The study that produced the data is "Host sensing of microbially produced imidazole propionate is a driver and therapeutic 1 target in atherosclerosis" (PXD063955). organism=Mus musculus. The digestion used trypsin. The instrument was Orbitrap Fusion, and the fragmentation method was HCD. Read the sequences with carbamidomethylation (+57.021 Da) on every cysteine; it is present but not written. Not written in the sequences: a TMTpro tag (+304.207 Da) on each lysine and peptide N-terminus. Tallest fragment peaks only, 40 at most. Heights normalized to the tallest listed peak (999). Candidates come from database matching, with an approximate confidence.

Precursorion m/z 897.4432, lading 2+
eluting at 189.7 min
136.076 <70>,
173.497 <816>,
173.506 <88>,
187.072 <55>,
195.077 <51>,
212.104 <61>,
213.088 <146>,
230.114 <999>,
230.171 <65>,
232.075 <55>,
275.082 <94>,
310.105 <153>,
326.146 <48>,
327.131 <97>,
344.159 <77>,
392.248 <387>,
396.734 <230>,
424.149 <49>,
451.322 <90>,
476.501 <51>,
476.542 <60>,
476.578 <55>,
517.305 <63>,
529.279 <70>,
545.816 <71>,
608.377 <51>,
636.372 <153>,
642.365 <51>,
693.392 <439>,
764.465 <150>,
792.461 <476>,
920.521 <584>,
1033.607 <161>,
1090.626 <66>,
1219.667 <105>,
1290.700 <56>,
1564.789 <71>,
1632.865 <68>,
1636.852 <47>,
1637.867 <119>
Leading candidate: SPFGVQIGEACNPN
How sure: confident
PTMs: only the fixed ones
Elemental formula: C71[13C]7H121N19[15N]2O25S
Theoretical neutral mass: 1792.8739 Da
Error: -1.1 ppm
Backbone bonds with an ion: 11 of 13
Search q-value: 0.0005
Species: Mus musculus
Neutral mass: 1792.872 Da
Residues whose order the peaks leave open: P2-F3, P13-N14
Identified fragments: 187.072: internal GE, 212.104: y2-H2O, 213.088: y2-NH3, 230.114: y2, 232.075: internal AC, 275.082: internal CN, 326.146: y3-H2O, 327.131: y3-NH3, 344.159: y3, 392.248: b1, 529.279: internal PFGVQ, 608.377: a3, 636.372: b3, 642.365: internal PFGVQI, 693.392: b4, 764.465: a5, 792.461: b5, 920.521: b6, 1033.607: b7, 1090.626: b8, 1219.667: b9, 1290.700: b10, 1564.789: b12